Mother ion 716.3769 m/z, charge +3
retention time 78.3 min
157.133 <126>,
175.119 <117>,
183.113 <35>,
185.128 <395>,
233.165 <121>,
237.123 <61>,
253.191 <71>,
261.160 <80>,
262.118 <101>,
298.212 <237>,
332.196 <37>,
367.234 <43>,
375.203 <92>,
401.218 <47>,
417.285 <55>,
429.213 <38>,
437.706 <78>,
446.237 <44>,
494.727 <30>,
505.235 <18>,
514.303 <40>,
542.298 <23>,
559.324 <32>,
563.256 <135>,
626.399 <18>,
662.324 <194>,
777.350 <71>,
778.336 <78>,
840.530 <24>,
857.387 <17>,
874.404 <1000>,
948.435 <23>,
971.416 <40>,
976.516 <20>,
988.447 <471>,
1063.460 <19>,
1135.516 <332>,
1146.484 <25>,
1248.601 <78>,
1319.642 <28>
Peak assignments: y1 175.119; y5 505.235; y8 778.336; y10 948.435; y11 1063.460; b6 626.399; b8 840.530
Proposed peptides:
  RVVASLLTLMDGIGSEGSEGR (confidence 0.90)
Modifications: none; Theoretical neutral mass: 2146.1052 Da; Mass error: +1.7 ppm; Intensity explained: 7%; Cleavages seen: 7 of 20; Source protein: ATPase family gene 2 protein homolog A (Afg2a, Q3UMC0); Protein positions: 472-492; Species: Mus musculus; Precursor neutral mass: 2146.109 Da

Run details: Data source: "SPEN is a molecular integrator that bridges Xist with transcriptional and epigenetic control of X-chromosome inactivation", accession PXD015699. Origin (species): Mus musculus. Conditions of this sample: material: nuclear extract; extract: GFP-trap immunoprecipitate. Proteins were cut into peptides with trypsin. Spectra from Q Exactive HF-X, fragmentation method HCD.